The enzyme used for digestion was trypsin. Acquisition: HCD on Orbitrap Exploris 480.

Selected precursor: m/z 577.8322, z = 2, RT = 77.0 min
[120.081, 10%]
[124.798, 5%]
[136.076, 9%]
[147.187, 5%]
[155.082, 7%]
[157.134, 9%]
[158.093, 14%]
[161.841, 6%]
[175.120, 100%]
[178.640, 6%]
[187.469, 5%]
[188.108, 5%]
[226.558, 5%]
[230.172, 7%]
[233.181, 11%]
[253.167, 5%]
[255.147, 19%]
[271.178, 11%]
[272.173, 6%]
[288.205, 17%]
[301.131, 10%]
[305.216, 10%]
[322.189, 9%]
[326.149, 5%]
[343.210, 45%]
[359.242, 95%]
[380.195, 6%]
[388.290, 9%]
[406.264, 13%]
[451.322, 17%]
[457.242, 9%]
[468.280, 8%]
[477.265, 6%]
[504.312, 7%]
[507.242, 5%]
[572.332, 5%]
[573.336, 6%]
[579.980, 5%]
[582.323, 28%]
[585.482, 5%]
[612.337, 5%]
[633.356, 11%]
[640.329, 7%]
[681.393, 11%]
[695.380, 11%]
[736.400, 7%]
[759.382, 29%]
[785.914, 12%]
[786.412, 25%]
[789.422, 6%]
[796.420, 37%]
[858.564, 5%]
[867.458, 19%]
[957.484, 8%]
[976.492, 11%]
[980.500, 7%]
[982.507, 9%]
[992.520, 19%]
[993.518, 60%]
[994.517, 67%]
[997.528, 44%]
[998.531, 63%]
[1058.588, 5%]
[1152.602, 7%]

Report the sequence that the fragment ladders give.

Precursor (2+) at m/z 577.8322: neutral mass 1153.650 Da.

Stepping through the y ions from the C-terminus, beginning from water plus a proton (19.018):
y1 175.120: +156.102 = R
y2 288.205: +113.085 = L/I
y3 359.242: +71.037 = A
y5 573.336: +214.094 = a gap (could be D + V, in either order)
y6 736.400: +163.064 = Y
From the end of the y ladder to the whole peptide (MH+): 418.26 = N with the terminal +304.21

The b series goes from the N-terminus, and its starting value is a proton (1.007):
b2 582.323: +581.316 = a gap (could be N + Y, after taking off the terminal +304.21, in either order)
b3 681.393: +99.070 = V
b4 796.420: +115.027 = D
b5 867.458: +71.038 = A
MH+ minus water minus the last b ion: 269.19 = a gap (could be L/I + R, in either order)

Assigned peptide [TMTpro]-NYVDALR, theoretical mass 1153.642 Da. The masses do not tell L from I, so that choice is not read from the ladders.

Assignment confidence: confident
Annotated peaks:
y1 +R	175.120
y2 +L	288.205
y3 +A	359.242
y5 +VD	573.336
y6 +Y	736.400
b2 +[TMTpro]-NY	582.323
b3 +V	681.393
b4 +D	796.420
b5 +A	867.458
y1-NH3	158.093
y2-NH3	271.178
y4-NH3	457.242
immonium Y	136.076
tag ion	305.216